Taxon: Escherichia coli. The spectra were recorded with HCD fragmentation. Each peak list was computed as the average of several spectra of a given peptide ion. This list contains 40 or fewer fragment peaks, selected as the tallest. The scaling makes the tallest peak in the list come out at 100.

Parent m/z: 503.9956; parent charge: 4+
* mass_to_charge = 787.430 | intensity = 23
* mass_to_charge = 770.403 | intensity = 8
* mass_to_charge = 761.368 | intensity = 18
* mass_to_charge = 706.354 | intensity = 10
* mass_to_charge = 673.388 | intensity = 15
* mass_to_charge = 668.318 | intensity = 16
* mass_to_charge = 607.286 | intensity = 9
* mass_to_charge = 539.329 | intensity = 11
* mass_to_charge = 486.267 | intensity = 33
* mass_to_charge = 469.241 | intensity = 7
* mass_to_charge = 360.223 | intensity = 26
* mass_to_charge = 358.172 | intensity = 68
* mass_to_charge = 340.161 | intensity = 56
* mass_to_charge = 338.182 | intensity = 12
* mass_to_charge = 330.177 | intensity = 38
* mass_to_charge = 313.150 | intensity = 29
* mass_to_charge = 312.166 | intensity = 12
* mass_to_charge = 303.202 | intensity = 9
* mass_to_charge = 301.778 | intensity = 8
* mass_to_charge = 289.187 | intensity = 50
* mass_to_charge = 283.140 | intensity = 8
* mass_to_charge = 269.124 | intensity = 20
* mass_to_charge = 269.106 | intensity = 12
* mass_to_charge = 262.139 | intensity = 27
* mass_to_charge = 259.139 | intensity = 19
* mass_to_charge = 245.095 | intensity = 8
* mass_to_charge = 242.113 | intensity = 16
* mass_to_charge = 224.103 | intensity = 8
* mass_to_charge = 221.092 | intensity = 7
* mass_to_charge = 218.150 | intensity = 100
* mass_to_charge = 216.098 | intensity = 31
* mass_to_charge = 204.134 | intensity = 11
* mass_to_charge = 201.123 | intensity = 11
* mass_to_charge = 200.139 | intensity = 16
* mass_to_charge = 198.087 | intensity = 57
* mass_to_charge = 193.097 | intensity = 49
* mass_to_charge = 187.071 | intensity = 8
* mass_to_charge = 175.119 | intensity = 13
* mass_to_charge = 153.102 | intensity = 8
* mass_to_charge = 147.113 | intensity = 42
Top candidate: MHITQGVAGEEVNTAHYR [good, 90%]
Calculated monoisotopic mass: 2011.9534 Da; Backbone bonds with an ion: 5 of 17; From protein: Iron-sulfur cluster assembly protein SufD (sufD, P77689); Position in protein: 155-172; Organism: Escherichia coli
Peaks accounted for: 175.12 -> y1+; 269.11 -> b2+; 338.18 -> y2+; 668.32 -> b6+; 761.37 -> y6+